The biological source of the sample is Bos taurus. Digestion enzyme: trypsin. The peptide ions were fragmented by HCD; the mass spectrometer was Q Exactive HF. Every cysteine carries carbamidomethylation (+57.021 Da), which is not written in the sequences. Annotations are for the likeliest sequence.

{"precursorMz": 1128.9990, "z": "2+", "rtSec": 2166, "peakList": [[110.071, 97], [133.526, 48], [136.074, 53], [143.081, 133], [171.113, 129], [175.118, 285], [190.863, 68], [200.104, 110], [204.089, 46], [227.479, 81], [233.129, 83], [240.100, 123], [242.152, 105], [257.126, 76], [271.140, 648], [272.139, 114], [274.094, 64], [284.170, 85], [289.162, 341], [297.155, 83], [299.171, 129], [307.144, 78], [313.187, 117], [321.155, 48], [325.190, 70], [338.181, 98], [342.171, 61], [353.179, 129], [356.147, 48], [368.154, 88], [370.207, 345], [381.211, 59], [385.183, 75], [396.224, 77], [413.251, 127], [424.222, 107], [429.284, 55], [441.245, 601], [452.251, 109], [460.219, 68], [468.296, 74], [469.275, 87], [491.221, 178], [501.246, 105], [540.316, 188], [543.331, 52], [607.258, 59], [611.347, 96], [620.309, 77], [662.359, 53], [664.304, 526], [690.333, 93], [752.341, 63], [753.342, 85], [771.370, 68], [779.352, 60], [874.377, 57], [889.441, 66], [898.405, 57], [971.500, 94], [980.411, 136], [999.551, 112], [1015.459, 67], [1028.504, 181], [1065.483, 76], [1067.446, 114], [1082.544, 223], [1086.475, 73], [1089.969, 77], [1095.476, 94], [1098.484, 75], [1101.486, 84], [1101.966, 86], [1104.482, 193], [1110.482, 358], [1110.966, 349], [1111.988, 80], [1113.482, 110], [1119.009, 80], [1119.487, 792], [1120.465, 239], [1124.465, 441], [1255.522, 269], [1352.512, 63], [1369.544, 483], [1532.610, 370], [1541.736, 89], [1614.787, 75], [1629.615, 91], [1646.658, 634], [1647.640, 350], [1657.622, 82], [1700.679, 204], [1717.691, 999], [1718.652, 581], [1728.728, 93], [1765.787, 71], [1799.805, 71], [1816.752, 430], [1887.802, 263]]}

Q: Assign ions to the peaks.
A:
| m/z | ion |
|---|---|
| 175.118 | y1 |
| 338.181 | y2 |
| 501.246 | y3 |
| 664.304 | y4 |
| 980.411 | y7 |
| 1067.446 | y8 |
| 1124.465 | y9 |
| 1255.522 | y10 |
| 1369.544 | y11 |
| 1532.610 | y12 |
| 1646.658 | y13 |
| 1717.691 | y14 |
| 1816.752 | y15 |
| 1887.802 | y16 |
| 143.081 | b2 |
| 271.140 | b3 |
| 370.207 | b4 |
| 441.245 | b5 |
| 540.316 | b6 |
| 611.347 | b7 |
| 321.155 | y2-NH3 |
| 1352.512 | y11-NH3 |
| 1629.615 | y13-NH3 |
| 1700.679 | y14-NH3 |
| 353.179 | b4-NH3 |
| 424.222 | b5-NH3 |
| 413.251 | a5 |
| 171.113 | internal VA |
| 200.104 | internal AQ |
| 299.171 | internal AQV |
| 136.074 | immonium Y |

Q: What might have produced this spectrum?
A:
1) AAQVAVANYNMGSNSDYYYR (99%)

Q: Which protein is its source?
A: Cystatin E/M (CST6, Q5DPW9), residues 51 to 70.

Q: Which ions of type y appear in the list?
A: y1, y2, y3, y4, y7, y8, y9, y10, y11, y12, y13, y14, y15 and y16.